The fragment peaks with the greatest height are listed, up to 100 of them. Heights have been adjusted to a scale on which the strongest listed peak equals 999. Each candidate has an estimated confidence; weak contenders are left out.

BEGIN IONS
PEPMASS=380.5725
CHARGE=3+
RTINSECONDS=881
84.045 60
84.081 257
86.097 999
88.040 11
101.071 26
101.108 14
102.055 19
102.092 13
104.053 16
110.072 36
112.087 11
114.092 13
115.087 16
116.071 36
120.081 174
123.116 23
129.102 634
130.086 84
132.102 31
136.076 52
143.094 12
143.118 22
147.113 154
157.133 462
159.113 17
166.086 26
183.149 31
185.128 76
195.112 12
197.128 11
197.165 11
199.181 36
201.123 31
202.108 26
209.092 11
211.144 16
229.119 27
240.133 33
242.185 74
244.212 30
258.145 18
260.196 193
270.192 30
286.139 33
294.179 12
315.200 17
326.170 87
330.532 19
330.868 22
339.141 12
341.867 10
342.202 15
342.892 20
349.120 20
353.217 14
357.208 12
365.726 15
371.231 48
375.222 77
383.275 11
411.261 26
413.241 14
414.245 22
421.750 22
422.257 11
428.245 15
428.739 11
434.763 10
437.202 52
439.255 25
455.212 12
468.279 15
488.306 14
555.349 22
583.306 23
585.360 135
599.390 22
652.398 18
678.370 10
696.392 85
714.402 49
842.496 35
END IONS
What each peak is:
| m/z | ion |
|---|---|
| 147.11 | y1 +K |
| 260.20 | y2 +L |
| 375.22 | y3 +D |
| 488.31 | y4 +I |
| 585.36 | y5 +P |
| 714.40 | y6 +E |
| 842.50 | y7 +K |
| 421.75 | y7^2+ |
| 185.13 | b2 +AI |
| 555.35 | b5 +IKE |
| 652.40 | b6 +P |
| 129.10 | y1-18 |
| 130.09 | y1-17 |
| 242.19 | y2-18 |
| 696.39 | y6-18 |
| 413.24 | y7-17^2+ |
| 157.13 | a2 |
| 183.15 | PI-28 internal |
| 201.12 | ID-28 internal |
| 211.14 | PI internal |
| 229.12 | ID internal |
| 240.13 | KE-18 internal |
| 258.15 | KE internal |
| 326.17 | PID internal |
| 342.20 | IDL internal |
| 353.22 | IKE-18 internal |
| 371.23 | IKE internal |
| 439.26 | PIDL internal |
| 455.21 | EPID internal |
| 468.28 | IKEP internal |
| 84.05 | Imm-E-18 |
| 84.08 | Imm-K-17 |
| 86.10 | Imm-L/I |
| 88.04 | Imm-D |
| 101.11 | Imm-K |
| 102.06 | Imm-E |
Candidates, best first: {"AIIKEPIDLK": "confident"}
Modifications: none
Elemental formula: C53H94N12O15
Monoisotopic mass: 1138.6962 Da
Backbone bonds with an ion: 8 of 9
Observed mass: 1138.696 Da
Order taken from the database: A1-I2

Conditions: Sample from Homo sapiens. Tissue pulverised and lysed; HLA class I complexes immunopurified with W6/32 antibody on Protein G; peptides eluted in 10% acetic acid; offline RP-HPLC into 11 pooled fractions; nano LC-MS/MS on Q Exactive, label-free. The sample: material: kidney tumour tissue; clinical group: renal cell carcinoma; extract: HLA class I immunopeptides (W6/32 immunoprecipitation); fraction: 3. The analysis was done without digesting the sample with a protease. What were the spectra measured on? Q Exactive HF.